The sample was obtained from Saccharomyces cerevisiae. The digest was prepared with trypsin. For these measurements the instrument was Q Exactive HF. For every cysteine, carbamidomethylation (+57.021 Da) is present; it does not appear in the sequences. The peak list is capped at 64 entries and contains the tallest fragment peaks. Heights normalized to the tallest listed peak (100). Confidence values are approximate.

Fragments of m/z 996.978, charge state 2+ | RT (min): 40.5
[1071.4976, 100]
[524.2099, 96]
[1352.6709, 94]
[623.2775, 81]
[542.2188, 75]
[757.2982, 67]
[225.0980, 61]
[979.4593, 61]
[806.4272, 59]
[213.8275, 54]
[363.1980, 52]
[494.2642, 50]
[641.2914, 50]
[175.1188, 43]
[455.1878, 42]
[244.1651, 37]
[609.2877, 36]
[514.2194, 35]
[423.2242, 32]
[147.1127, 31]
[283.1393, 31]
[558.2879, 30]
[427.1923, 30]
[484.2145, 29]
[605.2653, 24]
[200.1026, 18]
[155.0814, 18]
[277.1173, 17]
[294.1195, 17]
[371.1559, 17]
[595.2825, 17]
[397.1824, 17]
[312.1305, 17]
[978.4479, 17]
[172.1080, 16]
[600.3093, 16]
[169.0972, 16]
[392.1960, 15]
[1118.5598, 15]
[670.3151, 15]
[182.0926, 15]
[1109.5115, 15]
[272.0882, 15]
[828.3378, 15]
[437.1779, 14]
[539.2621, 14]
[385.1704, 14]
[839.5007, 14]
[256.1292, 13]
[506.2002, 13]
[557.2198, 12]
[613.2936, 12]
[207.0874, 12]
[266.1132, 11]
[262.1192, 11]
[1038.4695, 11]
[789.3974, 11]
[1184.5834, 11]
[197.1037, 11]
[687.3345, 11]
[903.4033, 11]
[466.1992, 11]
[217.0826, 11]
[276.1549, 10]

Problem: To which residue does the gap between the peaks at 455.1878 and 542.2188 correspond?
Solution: Gap: 87.0310 | Match: serine (S) | Residue mass: 87.0320

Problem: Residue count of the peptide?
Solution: Residue count: 19.

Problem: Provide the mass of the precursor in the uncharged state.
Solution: Neutral mass = 2 × (m/z − 1.00728) = 1991.941 Da.

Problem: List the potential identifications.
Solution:
1) TESHSVPAIPASEEQDAPK | 99%

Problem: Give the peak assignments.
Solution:
147.1127: y1
244.1651: y2
256.1292: internal-PAS
294.1195: internal-SHS-H2O
312.1305: internal-SHS
385.1704: internal-PASE
427.1923: a4
437.1779: b4-H2O
455.1878: b4
524.2099: b5-H2O
542.2188: b5
558.2879: y5
613.2936: a6
623.2775: b6-H2O
641.2914: b6
687.3345: y6
903.4033: y8
1071.4976: y10
1184.5834: y11
1352.6709: y13